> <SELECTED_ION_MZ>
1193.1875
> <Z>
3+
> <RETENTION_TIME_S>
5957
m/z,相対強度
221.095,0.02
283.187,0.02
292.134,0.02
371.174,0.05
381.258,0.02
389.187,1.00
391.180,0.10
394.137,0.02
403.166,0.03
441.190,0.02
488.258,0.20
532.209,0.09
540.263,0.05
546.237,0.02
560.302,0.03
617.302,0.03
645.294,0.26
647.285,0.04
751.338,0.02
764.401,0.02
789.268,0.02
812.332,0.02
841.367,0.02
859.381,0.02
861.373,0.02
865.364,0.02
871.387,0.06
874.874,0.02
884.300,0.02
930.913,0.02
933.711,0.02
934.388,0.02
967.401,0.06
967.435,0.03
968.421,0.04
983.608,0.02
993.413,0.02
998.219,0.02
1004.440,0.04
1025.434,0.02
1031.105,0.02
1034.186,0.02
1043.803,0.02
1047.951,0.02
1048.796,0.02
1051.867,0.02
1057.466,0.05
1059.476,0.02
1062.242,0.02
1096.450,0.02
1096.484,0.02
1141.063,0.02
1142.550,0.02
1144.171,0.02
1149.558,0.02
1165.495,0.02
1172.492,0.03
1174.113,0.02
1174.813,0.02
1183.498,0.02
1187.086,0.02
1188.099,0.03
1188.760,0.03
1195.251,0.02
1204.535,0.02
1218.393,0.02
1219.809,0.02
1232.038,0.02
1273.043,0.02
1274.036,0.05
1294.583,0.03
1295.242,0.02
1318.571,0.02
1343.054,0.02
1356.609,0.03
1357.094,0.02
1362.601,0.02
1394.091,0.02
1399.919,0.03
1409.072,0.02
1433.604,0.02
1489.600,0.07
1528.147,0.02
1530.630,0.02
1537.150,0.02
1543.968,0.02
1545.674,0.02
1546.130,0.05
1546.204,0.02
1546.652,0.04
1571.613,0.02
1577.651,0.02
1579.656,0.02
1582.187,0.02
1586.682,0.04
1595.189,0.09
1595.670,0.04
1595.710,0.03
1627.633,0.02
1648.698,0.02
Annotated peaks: {"221.095": "y2", "292.134": "y3", "389.187": "y4", "488.258": "y5", "764.401": "y7", "403.166": "b3", "532.209": "b4", "645.294": "b5", "871.387": "b7", "1057.466": "b8", "1318.571": "b10", "1433.604": "b11", "1577.651": "b13", "371.174": "y4-H2O"}
ID: C[Propionamide]VEELPEWNFDGSSTLQSEGSNSDMYLVPAAM
Conf.: 90%
Mods: propionamide on C1; Calculated monoisotopic mass: 3576.5371 Da; Neutral mass: 3576.541 Da; Termini: one end was not made by the enzyme

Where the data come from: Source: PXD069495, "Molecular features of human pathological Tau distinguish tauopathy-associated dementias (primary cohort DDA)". Taxonomy: Homo sapiens. Experimental condition: material: cerebral cortex; clinical group: Alzheimer disease; extract: sarkosyl-insoluble fraction. The protein sample was treated with trypsin for digestion. The measurements were made on timsTOF Pro.